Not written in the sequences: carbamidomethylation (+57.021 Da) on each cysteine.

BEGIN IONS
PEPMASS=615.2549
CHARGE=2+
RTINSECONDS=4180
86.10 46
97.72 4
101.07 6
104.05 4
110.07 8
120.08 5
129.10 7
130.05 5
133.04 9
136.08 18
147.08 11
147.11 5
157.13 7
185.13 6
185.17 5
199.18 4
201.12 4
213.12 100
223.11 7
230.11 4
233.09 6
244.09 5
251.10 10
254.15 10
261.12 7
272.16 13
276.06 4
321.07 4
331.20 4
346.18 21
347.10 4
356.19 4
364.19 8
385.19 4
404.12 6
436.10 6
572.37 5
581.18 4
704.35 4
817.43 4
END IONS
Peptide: YSIVADCCNQ
Confidence in the match: high, 99%
Mods: only the fixed ones; Chemical formula: C49H76N14O19S2; Mass error: +8.1 ppm; Share of listed intensity explained: 45%; Bond coverage: 5 of 9; Neutral mass: 1228.495 Da; Termini: one end was not made by the enzyme; Residues whose order the peaks leave open: Y1-S2, V4-D6
Fragment annotation:
* 86.10 = imm. L/I
* 101.07 = imm. Q
* 130.05 = y1-NH3
* 133.04 = imm. C(cam)
* 136.08 = imm. Y
* 147.08 = y1
* 223.11 = a2
* 233.09 = b2-H2O
* 244.09 = y2-NH3
* 251.10 = b2
* 261.12 = y2
* 346.18 = b3-H2O
* 347.10 = internal ADC
* 364.19 = b3
* 404.12 = y3-NH3
* 436.10 = internal DCC
* 581.18 = y4

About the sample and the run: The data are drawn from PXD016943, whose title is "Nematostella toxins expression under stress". Species sampled: Nematostella vectensis. Experimental condition: material: whole polyps (3 females pooled); strain: North Carolina population; treatment: control (20 °C, normal conditions). Protease: trypsin. The spectra come from Q Exactive, and fragmentation was by HCD.